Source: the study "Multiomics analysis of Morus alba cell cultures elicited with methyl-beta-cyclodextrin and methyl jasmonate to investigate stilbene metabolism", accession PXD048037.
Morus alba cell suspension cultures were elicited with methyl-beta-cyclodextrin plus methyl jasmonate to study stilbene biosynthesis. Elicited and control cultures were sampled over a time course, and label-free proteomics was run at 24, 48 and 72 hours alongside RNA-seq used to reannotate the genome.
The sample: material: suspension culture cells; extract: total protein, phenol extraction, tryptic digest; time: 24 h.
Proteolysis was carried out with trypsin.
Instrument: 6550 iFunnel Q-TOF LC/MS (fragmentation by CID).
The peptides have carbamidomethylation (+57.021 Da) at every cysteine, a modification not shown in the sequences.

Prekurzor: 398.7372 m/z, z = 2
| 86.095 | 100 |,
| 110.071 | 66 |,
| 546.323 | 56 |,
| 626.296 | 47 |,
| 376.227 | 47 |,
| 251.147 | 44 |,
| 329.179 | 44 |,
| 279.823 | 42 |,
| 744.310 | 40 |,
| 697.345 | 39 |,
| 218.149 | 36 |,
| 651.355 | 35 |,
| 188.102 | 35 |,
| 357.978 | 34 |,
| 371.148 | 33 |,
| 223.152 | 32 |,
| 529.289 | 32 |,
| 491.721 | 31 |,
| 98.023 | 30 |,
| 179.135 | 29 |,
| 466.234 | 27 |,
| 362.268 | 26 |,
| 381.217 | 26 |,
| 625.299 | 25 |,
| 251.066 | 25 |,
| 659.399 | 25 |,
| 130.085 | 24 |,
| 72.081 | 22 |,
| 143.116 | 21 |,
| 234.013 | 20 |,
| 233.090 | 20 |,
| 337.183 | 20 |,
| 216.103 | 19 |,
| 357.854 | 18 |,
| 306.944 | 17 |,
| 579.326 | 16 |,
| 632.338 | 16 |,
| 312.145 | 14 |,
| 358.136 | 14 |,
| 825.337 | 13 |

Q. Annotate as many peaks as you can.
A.
218.149  y2 +AK
546.323  y5 +QSI
659.399  y6 +L
251.147  b2 +HL
466.234  b4 +QS
579.326  b5 +I
130.085  y1-17
529.289  y5-17
632.338  b6-18
223.152  a2
329.179  int. LQS
86.095  imm L/I
110.071  imm H

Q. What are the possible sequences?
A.
- HLQSIAK | 0.95

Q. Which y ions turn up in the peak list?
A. y2, y5 and y6.